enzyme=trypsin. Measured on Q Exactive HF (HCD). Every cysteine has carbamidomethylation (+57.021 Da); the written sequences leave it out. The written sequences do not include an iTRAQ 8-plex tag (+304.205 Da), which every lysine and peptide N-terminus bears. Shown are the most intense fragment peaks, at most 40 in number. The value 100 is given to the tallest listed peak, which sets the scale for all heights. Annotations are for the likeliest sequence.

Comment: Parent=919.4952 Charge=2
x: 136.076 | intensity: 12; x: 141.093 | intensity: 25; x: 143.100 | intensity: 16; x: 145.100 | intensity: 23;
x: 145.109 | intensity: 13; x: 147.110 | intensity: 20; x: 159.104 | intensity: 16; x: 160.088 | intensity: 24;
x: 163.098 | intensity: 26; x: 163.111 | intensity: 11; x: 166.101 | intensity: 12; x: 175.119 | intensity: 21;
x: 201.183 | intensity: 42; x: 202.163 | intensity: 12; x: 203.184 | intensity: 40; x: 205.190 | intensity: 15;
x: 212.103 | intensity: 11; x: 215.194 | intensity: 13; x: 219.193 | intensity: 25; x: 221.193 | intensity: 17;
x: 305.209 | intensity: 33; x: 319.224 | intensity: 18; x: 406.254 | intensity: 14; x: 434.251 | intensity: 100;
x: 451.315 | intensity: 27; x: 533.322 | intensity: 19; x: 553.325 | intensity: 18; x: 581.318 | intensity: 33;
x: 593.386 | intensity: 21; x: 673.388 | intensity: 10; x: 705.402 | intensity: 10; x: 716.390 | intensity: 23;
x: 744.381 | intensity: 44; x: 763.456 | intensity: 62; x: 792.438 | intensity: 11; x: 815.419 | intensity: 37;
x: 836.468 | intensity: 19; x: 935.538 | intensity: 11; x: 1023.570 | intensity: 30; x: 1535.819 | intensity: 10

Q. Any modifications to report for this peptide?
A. Nope.

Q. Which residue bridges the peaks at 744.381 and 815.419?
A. Spacing 71.038 -> alanine (A), residue mass 71.037.

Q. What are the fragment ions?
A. y1+ +K = 451.315, y4+ +PNT = 763.456, y6+ +PY = 1023.570, b1+ +E = 434.251, b2+ +F = 581.318, b3+ +Y = 744.381, b4+ +A = 815.419, a1+ = 406.254, a2+ = 553.325, a3+ = 716.390, int(PN) = 212.103, imm(Y) = 136.076, cleaved tag = 305.209

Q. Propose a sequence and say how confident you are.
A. EFYAPYPNTK
Probability: 99%